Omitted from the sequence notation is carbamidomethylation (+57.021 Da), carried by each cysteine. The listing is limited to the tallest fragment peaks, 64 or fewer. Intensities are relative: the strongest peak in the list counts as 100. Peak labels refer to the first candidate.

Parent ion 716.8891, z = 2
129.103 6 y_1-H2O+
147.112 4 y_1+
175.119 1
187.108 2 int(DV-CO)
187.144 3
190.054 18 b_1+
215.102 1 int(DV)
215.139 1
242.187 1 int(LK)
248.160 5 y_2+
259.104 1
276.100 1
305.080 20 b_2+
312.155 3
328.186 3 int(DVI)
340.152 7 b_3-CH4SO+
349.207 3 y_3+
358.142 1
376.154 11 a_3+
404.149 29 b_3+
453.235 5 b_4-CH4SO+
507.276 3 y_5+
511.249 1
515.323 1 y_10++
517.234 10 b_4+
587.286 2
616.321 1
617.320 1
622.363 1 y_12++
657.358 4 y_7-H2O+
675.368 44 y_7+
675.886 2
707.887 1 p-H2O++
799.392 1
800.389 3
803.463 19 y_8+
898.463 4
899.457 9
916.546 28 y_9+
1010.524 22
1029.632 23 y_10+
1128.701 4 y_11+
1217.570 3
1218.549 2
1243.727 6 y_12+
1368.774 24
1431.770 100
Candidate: (+42.01)-M(+15.99)DVILKPASATTK [confident, 99%]
Modified residues: acetylation on the N-terminus and oxidation on M1; Formula: C62H109N15O21S; Bonds covered: 10 of 12; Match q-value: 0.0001; Protein: Nucleolar protein 6-like (LOC113504068, A0A7E5WP85); Residues: 1-13; Protein's organism: Trichoplusia ni; Observed mass: 1431.764 Da

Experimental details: The study's record names Spodoptera frugiperda and Trichoplusia ni. Recorded for this sample: strain: High Five; material: cells; extract: tryptic peptides, high pH reversed-phase prefractionated; method: MaxQuant Andromeda peak list, HCD FTMS. Enzymatic digestion was performed using trypsin. Fragment peaks have been charge-reduced to 1+ wherever their charge could be determined.